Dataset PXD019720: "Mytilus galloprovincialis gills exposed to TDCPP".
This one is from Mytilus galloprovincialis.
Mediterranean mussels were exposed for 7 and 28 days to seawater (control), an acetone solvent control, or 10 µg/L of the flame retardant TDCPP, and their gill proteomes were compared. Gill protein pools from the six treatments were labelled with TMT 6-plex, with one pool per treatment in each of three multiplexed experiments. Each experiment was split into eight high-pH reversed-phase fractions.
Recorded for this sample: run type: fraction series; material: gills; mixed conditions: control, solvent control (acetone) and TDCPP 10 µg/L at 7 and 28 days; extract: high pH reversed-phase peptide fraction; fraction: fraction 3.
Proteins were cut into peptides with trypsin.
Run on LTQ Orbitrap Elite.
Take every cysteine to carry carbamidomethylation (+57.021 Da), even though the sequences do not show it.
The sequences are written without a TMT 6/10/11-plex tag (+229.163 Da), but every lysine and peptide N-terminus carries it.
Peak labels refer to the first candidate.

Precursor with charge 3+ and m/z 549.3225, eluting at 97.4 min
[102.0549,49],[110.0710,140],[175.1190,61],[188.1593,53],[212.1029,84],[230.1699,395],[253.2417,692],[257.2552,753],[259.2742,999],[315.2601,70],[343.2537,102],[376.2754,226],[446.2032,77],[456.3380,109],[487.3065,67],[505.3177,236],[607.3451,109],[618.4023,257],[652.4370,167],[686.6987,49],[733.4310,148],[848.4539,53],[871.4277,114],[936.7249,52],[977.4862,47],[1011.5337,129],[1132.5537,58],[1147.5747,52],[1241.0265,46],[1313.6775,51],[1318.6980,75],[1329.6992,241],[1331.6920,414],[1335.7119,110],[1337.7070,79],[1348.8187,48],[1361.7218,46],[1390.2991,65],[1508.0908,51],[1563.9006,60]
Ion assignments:
102.0549  E immonium
230.1699  cleaved tag
315.2601  a1
343.2537  b1
376.2754  y1
456.3380  b2
487.3065  y2-H2O
505.3177  y2
618.4023  y3
652.4370  b4-NH3
733.4310  y4
848.4539  y5
1011.5337  b7-NH3
Peptide: LIGREDDLEK
Probability: 0.98
Close rivals: none in contention
Modified residues: only the fixed ones | Elemental formula: C66[13C]8H126N16[15N]2O23 | Calculated mass: 1644.9452 Da | Intensity explained: 30% | Bond coverage: 7 of 9 | Measured neutral mass: 1644.946 Da